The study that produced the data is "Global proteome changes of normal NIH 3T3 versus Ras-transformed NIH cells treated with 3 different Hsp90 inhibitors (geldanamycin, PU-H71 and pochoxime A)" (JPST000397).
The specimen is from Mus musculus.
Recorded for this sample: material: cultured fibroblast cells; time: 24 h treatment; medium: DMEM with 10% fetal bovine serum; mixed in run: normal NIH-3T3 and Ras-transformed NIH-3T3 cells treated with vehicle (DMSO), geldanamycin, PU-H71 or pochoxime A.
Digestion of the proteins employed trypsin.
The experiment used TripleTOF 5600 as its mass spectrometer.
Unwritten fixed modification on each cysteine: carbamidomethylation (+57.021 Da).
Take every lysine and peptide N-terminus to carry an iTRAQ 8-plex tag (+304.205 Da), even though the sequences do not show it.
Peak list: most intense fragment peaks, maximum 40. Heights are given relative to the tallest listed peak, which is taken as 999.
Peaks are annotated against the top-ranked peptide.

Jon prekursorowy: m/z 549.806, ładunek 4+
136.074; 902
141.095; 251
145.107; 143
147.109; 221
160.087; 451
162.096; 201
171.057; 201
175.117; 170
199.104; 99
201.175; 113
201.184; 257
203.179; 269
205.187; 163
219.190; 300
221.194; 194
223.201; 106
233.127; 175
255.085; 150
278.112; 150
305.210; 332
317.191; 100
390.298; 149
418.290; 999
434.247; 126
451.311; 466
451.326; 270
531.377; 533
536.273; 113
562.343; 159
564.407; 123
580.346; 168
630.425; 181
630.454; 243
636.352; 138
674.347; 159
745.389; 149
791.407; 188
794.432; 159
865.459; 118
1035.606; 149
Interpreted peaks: 451.311: y1 +K, 580.346: y2 +E, 418.290: b1 +I, 531.377: b2 +I, 630.454: b3 +V, 1035.606: b6 +YNQ, 562.343: y2-18, 390.298: a1, 136.074: Y immonium, 305.210: intact tag
Candidate: IIVYNQPYTGYEK (prob. 0.90)
Chemical formula: C89[13C]14H158N22[15N]2O28 | Bond coverage: 6 of 12 | Source protein: Carboxypeptidase Q (Cpq, Q9WVJ3) | Position in protein: 168-180 | Protein's organism: Mus musculus | Measured neutral mass: 2195.195 Da | Order not fixed by the main ion series: Y4-Q6, P7-Y11